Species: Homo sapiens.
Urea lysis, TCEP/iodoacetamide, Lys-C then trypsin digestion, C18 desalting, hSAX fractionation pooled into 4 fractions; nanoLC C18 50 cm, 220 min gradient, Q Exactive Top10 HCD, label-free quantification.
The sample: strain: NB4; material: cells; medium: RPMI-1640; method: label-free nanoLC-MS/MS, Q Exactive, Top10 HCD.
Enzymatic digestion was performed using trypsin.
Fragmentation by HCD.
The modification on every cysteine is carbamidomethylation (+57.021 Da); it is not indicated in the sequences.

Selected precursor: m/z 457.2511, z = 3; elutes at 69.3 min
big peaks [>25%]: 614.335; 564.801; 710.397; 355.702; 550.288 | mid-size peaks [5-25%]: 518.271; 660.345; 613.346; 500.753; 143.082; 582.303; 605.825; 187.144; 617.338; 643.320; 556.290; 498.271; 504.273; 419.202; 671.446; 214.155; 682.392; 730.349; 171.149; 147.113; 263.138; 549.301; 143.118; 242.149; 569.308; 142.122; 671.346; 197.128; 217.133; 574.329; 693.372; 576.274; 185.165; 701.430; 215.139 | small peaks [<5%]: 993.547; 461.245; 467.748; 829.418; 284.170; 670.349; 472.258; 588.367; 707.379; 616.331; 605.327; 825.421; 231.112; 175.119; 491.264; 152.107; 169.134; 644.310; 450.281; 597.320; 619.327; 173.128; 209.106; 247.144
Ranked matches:
1) (carb)-VVFRDPYRFK, very strong
Mods: carbamylation on the N-terminus | Precursor error: +0.9 ppm | Matched intensity: 58% | Source protein: Large ribosomal subunit protein uL2 (RPL8, P62917) | Location: 61-70 | Protein's organism: Homo sapiens | Precursor neutral mass: 1368.731 Da
Interpreted peaks:
b1 143.082
y1 147.113
a2 214.155
y3-NH3++ 217.133
b2 242.149
internal VF 247.144
y5++ 355.702
internal FRD 419.202
y3 450.281
y7++ 491.264
internal VFRD 518.271
y8-NH3++ 556.290
y8++ 564.801
y9-H2O++ 605.327
y9-NH3++ 605.825
y4 613.346
y9++ 614.335
b5-NH3 643.320
b5 660.345
y5-NH3 693.372
y5 710.397
y6 825.421